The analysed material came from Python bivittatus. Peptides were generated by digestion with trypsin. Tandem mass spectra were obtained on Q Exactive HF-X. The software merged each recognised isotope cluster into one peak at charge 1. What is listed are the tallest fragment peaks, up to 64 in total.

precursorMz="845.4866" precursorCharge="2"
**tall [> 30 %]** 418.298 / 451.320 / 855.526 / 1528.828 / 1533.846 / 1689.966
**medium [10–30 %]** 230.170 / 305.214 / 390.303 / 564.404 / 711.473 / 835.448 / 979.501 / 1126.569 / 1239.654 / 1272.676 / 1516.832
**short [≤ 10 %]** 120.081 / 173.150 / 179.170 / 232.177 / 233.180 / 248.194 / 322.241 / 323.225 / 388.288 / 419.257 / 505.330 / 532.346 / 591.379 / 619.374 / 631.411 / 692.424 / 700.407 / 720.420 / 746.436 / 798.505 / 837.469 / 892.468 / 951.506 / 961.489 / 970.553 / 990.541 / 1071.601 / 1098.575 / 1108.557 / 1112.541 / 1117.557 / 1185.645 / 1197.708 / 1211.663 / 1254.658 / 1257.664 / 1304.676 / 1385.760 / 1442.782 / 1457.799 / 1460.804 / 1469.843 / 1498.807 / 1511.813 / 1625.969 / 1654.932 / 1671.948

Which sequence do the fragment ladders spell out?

Precursor record: m/z 845.4866 | charge 2+ | neutral mass 1688.959 Da.

y ladder from the C-terminus, baseline water + proton = 19.018:
y1 451.320: +432.302 = K(+304.21)
y2 564.404: +113.084 = L/I
y3 711.473: +147.069 = F
y4 798.505: +87.032 = S
y5 855.526: +57.021 = G
y6 970.553: +115.027 = D
y7 1071.601: +101.048 = T
y8 1185.645: +114.044 = N
y9 1272.676: +87.031 = S
The whole peptide (MH+) lies 417.29 above the last y ion, matching L/I with the terminal +304.21

b ladder (N-terminus first), start = proton (1.007):
b1 418.298: +417.291 = L/I with the terminal +304.21
b2 505.330: +87.032 = S
b3 619.374: +114.044 = N
b4 720.420: +101.046 = T
b5 835.448: +115.028 = D
b6 892.468: +57.020 = G
b7 979.501: +87.033 = S
b8 1126.569: +147.068 = F
b9 1239.654: +113.085 = L/I
(MH+ - H2O) less the final b ion: 432.30 = K(+304.21)

The matched peptide is [+304.2071]-LSNTDGSFLK[+304.2071], calculated mass 1688.959 Da. Telling L from I takes more than these masses.

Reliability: 0.99
Identified fragments: 1689.966: precursor; 451.320: y1; 855.526: y5; 418.298: b1; 835.448: b5; 305.214: intact tag; 564.404: y2; 1272.676: y9; 1239.654: b9; 390.303: a1; 1126.569: b8; 979.501: b7; 711.473: y3; 505.330: b2; 619.374: b3; 1071.601: y7; 970.553: y6; 1108.557: b8-H2O; 720.420: b4; 892.468: b6; 1185.645: y8; 1098.575: a8; 798.505: y4; 961.489: b7-H2O; 1254.658: y9-H2O; 120.081: immonium F; 951.506: a7; 1211.663: a9; 419.257: y5-H2O(2+); 692.424: a4; 591.379: a3